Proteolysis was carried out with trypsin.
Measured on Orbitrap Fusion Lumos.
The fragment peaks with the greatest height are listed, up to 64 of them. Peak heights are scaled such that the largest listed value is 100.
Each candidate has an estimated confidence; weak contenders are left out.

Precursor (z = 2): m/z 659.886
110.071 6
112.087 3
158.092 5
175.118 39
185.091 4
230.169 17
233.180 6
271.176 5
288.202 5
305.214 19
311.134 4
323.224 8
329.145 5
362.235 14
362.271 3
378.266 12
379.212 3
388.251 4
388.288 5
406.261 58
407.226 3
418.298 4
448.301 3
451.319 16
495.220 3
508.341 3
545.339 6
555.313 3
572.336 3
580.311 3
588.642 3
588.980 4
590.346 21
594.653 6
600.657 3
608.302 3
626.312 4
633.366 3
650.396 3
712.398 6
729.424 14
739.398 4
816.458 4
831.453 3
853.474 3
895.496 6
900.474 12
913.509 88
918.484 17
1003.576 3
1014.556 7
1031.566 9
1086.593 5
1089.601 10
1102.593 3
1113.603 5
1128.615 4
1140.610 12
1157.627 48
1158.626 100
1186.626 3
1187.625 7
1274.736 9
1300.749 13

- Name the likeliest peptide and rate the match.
  [TMTpro]-TPSPSGSLLR
Confidence: near certain

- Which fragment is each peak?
  112.087 R-NH3 immonium, 158.092 y1-NH3, 175.118 y1, 185.091 int. PS, 271.176 y2-NH3, 288.202 y2, 305.214 intact tag, 329.145 int. SPSG, 378.266 a1, 406.261 b1, 545.339 y5, 555.313 int. PSGSLL, 572.336 b3-H2O, 590.346 b3, 712.398 y7-NH3, 729.424 y7, 816.458 y8, 831.453 b6, 895.496 y9-H2O, 900.474 b7-H2O, 913.509 y9, 918.484 b7, 1003.576 a8, 1031.566 b8

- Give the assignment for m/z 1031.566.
  The peak at m/z 1031.566 is the ion b8, which here means the first 8 residues (TPSPSGSL), charge 1+.

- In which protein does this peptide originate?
  Nuclear factor NF-kappa-B p100 subunit (Nfkb2, Q9WTK5), residues 810 to 819.

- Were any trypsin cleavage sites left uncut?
  The peptide contains none.

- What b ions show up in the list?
  b1, b3, b6, b7 and b8.